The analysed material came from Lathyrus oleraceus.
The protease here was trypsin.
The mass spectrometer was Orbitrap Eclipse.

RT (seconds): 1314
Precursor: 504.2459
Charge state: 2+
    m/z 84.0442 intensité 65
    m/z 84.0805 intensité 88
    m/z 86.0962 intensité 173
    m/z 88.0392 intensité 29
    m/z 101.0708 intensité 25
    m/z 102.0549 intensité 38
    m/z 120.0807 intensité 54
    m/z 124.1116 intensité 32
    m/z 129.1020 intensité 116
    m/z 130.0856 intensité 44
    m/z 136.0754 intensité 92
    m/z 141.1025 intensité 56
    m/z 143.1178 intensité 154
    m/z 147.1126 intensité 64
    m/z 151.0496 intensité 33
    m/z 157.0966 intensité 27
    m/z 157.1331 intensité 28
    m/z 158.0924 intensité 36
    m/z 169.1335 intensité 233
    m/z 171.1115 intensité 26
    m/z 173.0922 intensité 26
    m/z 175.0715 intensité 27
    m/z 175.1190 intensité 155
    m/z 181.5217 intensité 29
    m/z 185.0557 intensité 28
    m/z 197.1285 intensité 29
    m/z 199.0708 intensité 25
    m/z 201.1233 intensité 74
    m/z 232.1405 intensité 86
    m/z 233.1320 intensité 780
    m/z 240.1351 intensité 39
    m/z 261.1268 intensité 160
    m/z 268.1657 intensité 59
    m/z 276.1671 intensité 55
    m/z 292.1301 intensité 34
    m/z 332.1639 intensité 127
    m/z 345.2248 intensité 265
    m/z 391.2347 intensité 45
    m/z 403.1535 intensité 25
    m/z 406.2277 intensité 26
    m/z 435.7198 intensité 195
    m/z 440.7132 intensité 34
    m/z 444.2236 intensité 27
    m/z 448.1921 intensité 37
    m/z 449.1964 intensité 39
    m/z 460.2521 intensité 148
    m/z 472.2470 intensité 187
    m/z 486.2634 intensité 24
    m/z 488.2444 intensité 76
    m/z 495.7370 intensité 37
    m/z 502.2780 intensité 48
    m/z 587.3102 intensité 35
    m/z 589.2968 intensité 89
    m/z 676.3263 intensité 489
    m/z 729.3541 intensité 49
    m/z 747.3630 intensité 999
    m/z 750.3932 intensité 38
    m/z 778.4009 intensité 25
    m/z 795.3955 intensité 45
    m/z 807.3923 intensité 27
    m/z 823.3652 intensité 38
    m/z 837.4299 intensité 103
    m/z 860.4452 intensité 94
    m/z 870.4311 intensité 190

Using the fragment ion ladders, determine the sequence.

Charge 2+ and m/z 504.2459 put the neutral mass of the precursor at 1006.477 Da.

Take water plus a proton (19.018) as the start and read the y series from the C-terminus:
y1 175.1190: +156.1012 = R
y2 232.1405: +57.0215 = G
y3 345.2248: +113.0843 = L/I
y4 460.2521: +115.0273 = D
y5 589.2968: +129.0447 = E
y6 676.3263: +87.0295 = S
y7 747.3630: +71.0367 = A
y8 860.4452: +113.0822 = L/I
From the final y ion to the whole peptide (MH+): 147.04 = M(+15.99)

The b ions, taken from the N-terminus, build up from a proton (1.007):
b2 261.1268: +260.1195 = a gap, perhaps L/I + M(+15.99), or P + Y
b3 332.1639: +71.0371 = A

The matched peptide is M[Oxidation]IASEDIGR, calculated mass 1006.475 Da. The steps do not tell L from I, so the letters chosen there are not shown by the ladders.

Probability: 0.99
What each peak is:
84.0442 imm E-H2O
86.0962 imm L/I
88.0392 imm D
102.0549 imm E
143.1178 internal IG-CO
158.0924 y1-NH3
171.1115 internal IG
175.1190 y1
197.1285 b2-CH4SO
232.1405 y2
233.1320 a2
261.1268 b2
268.1657 b3-CH4SO
332.1639 b3
345.2248 y3
460.2521 y4
472.2470 precursor-CH4SO++
495.7370 precursor-NH3++
589.2968 y5
676.3263 y6
729.3541 y7-H2O
747.3630 y7
860.4452 y8